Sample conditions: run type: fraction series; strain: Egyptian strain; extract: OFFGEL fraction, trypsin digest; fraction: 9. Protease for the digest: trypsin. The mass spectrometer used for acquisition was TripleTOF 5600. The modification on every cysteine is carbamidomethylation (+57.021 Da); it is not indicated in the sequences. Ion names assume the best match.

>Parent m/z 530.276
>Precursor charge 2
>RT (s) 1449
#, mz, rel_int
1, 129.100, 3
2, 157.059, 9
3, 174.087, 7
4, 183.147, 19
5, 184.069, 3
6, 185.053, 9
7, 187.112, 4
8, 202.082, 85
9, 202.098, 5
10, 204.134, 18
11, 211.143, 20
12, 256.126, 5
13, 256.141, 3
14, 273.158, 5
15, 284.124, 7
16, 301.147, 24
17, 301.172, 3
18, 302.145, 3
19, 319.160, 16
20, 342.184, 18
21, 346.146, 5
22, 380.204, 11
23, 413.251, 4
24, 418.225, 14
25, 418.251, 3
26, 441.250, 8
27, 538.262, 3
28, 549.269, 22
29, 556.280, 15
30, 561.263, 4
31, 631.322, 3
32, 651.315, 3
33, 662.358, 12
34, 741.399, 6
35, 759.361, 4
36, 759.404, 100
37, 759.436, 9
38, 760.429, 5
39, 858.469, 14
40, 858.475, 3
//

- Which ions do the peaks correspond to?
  [(204.13, "y2 +GK"), (319.16, "y3 +D"), (418.23, "y4 +V"), (549.27, "y5 +M"), (662.36, "y6 +I"), (759.40, "y7 +P"), (380.20, "y7(2+)"), (858.48, "y8 +V"), (202.08, "b2 +SN"), (301.15, "b3 +V"), (741.40, "b7"), (184.07, "b2-H2O"), (185.05, "b2-NH3"), (284.12, "b3-NH3"), (174.09, "a2"), (273.16, "a3"), (183.15, "int PI-CO"), (211.14, "int PI"), (342.18, "int PIM"), (441.25, "int VPIM"), (556.28, "int PIMVD")]

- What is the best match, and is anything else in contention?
  SNVPIMVDGK, confident, 99%

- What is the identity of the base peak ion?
  m/z 759.404, ion y7, the last 7 residues (PIMVDGK), charge 1+.

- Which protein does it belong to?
  Glucose-6-phosphate isomerase (MS3_00010312, A0A922LMY1), residues 82 to 91.

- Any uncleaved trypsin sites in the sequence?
  None.

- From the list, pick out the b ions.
  b2, b3 and b7.